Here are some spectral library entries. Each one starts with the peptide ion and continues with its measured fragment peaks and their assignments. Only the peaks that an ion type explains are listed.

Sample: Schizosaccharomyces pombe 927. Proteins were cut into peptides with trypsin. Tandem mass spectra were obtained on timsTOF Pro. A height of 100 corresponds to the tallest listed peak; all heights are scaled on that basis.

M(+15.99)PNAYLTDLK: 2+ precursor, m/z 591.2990
260.194 38 y2
312.158 11 internal-LTD-H2O
330.166 28 internal-LTD
341.126 11 b3-H2O
342.111 35 b3-NH3
349.150 24 internal-NAY
375.228 15 y3
412.170 13 b4-H2O
430.176 35 b4
446.201 19 internal-PNAY
462.234 10 internal-NAYL
476.271 58 y4
493.229 25 internal-YLTD
529.239 16 b5-CH4SO
559.295 50 parent-CH4SO^2
589.355 100 y5
593.242 22 b5
734.407 10 y6-H2O
743.376 13 b7-CH4SO
752.417 69 y6
823.454 67 y7
858.400 77 b8-CH4SO
905.379 32 b8-NH3
920.475 22 y8-NH3
937.499 26 y8
1034.559 62 y9
Estimated confidence: confident, 99%

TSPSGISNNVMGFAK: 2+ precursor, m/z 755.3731
328.160 3 internal-NNV
329.147 6 internal-SPSG
355.199 9 internal-PSGI
412.186 3 b5-H2O
415.194 3 internal-SNNV
422.240 3 y4
553.279 19 y5
603.804 3 y12-H2O^2
630.305 3 b7
652.329 5 y13-H2O^2
652.346 3 y6
949.456 6 y9-H2O
967.464 25 y9
1137.573 5 y11
1224.613 6 y12
1304.619 8 y13-NH3
1321.655 100 y13
1408.689 11 y14
Estimated confidence: confident, 99%

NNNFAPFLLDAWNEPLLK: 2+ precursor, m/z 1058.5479
326.107 31 b3-NH3
343.134 19 b3
462.209 21 a4
470.336 30 y4
473.175 12 b4-NH3
490.203 74 b4
533.244 14 a5
543.233 8 b5-H2O
544.219 63 b5-NH3
561.241 100 b5
658.290 10 b6
713.432 9 y6
813.957 10 y14^2
899.505 9 y7
901.418 16 b8-NH3
918.445 23 b8
970.528 15 y8
1031.529 11 b9
1067.565 6 y9-H2O
1085.560 27 y9
1311.716 6 y11
1555.846 28 y13
1626.879 10 y14
Estimated confidence: confident, 99%

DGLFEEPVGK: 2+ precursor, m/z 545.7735
259.094 8 internal-EE
303.201 6 y3
382.245 5 y4-H2O
400.256 90 y4
403.208 5 y7^2
406.164 5 internal-FEE
455.216 3 internal-EEPV
459.750 2 y8^2
503.213 5 internal-FEEP
511.287 20 y5-H2O
529.300 23 y5
562.256 6 b5
640.324 4 y6-H2O
658.340 75 y6
787.401 5 y7-H2O
805.408 100 y7
918.500 3 y8
Estimated confidence: confident, 99%